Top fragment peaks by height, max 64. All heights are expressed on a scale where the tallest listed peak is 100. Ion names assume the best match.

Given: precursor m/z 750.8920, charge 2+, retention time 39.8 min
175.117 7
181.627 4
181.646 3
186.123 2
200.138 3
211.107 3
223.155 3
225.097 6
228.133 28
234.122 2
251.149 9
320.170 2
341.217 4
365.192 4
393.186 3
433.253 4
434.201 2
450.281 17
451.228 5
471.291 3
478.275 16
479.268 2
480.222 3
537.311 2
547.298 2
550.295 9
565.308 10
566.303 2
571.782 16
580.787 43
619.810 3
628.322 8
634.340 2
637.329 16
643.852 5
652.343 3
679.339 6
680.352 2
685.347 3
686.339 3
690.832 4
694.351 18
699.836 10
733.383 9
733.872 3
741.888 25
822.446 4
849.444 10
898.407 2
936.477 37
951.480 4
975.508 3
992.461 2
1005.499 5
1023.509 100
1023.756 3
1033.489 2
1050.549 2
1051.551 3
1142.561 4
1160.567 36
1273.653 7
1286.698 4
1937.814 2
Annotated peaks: 175.12 y1 | 451.23 y3 | 550.30 y4 | 679.34 y5 | 849.44 y7 | 936.48 y8 | 1023.51 y9 | 1160.57 y10 | 580.79 y10 2+ | 1273.65 y11 | 637.33 y11 2+ | 694.35 y12 2+ | 228.13 b2 | 341.22 b3 | 478.28 b4 | 565.31 b5 | 652.34 b6 | 822.45 b8 | 951.48 b9 | 1050.55 b10 | 434.20 y3-NH3 | 1005.50 y9-H2O | 1142.56 y10-H2O | 571.78 y10-H2O 2+ | 628.32 y11-H2O 2+ | 685.35 y12-H2O 2+ | 211.11 b2-NH3 | 547.30 b5-H2O | 200.14 a2 | 450.28 a4 | 537.31 a5 | 741.89 p-H2O 2+ | 223.16 LH-CO internal | 225.10 HS internal | 251.15 LH internal | 365.19 NLH internal | 1051.55 b10 M+1
Top hit: INLHSSVAEVFER, confident, 99%
Elemental formula: C66H105N19O21
Theoretical neutral mass: 1499.7732 Da
Matched intensity: 84%
Backbone bonds with an ion: 10 of 12
Protein match: Carboxypeptidase S (CPS1, P27614)

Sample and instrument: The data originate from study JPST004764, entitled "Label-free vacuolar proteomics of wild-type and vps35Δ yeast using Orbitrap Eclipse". The sample analysed here came from Saccharomyces cerevisiae. Conditions of this sample: strain: BY4741; material: isolated vacuoles; genotype: vps35 deletion; time: stationary phase. Proteins were digested with trypsin. The measurements used Orbitrap Eclipse as the mass spectrometer and HCD for fragmentation.